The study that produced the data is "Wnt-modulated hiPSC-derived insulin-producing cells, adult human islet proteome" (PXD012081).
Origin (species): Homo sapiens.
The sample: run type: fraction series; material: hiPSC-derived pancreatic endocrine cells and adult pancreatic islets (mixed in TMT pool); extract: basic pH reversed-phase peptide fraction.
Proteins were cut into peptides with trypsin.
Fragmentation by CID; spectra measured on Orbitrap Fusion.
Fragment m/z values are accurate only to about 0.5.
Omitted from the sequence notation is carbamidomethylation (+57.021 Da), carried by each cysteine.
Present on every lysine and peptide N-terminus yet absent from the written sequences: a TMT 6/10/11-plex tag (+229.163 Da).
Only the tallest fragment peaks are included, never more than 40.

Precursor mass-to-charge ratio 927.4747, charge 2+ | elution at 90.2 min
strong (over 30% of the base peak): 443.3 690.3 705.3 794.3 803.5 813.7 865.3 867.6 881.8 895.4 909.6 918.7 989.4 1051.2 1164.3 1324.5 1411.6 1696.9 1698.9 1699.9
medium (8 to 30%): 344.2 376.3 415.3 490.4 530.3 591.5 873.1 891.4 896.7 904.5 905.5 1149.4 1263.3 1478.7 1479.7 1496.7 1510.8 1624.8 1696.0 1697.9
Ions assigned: {"y1 +K": 376.3, "y2 +N": 490.4, "y3 +T": 591.5, "y4 +N": 705.3, "y5 +C": 865.3, "y6 +W": 1051.2, "y7 +L": 1164.3, "y8 +C": 1324.5, "y9 +S": 1411.6, "y10 +V": 1510.8, "b1 +N": 344.2, "b2 +V": 443.3, "b3 +S": 530.3, "b4 +C": 690.3, "b5 +L": 803.5, "b6 +W": 989.4, "b7 +C": 1149.4, "b8 +N": 1263.3, "b10 +TN": 1478.7, "a2": 415.3, "parent-H2O++": 918.7, "b10 iso1": 1479.7}
Putative IDs:
- NVSCLWCNTNK: near certain, 99%
Mods: only the fixed ones | Mass error: +1.0 ppm | Explained intensity: 59% | Bonds covered: 10 of 10 | Protein's organism: Homo sapiens | Order not shown by the fragments: none